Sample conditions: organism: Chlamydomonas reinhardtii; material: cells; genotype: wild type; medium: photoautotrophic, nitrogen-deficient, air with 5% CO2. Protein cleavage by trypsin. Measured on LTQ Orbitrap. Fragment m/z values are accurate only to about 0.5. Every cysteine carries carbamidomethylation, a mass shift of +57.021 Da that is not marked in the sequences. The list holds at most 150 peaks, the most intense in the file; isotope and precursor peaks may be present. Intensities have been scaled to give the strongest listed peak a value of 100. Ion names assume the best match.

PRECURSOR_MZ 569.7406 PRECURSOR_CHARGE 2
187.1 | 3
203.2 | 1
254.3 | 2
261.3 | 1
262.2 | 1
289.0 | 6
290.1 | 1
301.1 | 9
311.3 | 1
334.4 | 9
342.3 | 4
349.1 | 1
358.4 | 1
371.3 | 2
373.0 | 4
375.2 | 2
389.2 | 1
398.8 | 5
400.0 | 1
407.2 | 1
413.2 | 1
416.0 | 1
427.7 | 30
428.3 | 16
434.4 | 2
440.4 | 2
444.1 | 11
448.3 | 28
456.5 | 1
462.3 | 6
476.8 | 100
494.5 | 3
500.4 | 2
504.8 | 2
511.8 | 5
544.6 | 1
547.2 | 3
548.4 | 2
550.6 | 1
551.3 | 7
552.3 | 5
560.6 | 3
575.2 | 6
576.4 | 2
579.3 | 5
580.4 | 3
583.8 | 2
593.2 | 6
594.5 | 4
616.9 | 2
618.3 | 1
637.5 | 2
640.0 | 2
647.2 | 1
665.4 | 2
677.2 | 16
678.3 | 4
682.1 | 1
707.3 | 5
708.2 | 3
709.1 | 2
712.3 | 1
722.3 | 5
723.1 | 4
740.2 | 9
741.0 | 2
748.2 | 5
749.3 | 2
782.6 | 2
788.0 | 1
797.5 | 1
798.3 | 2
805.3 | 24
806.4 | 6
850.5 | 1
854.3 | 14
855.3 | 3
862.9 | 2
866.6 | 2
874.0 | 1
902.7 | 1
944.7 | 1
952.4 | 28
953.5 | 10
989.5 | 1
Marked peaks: 342.3 [y2 +S(+79.97)R], 677.2 [y5 +MFG], 748.2 [y6 +A], 805.3 [y7 +G], 952.4 [y8 +F], 476.8 [y8 2+], 187.1 [b2 +SV], 334.4 [b3 +F], 462.3 [b5 +GA], 593.2 [b6 +M], 740.2 [b7 +F], 301.1 [y3-H3PO4], 448.3 [y4-H3PO4], 579.3 [y5-H3PO4], 707.3 [y7-H3PO4], 854.3 [y8-H3PO4], 427.7 [y8-H3PO4 2+], 373.0 [b4-H2O], 444.1 [b5-H2O], 575.2 [b6-H2O], 722.3 [b7-H2O], 580.4 [y5-H3PO4 13C], 678.3 [y5 13C], 708.2 [y7-H3PO4 13C], 741.0 [b7 13C], 749.3 [y6 13C], 806.4 [y7 13C], 855.3 [y8-H3PO4 13C]
Ranking:
  SVFGAMFGS(+79.97)R - 99%
PTMs: phosphorylation on S9 | Precursor mass error: -1.0 ppm | Backbone bonds with an ion: 7 of 9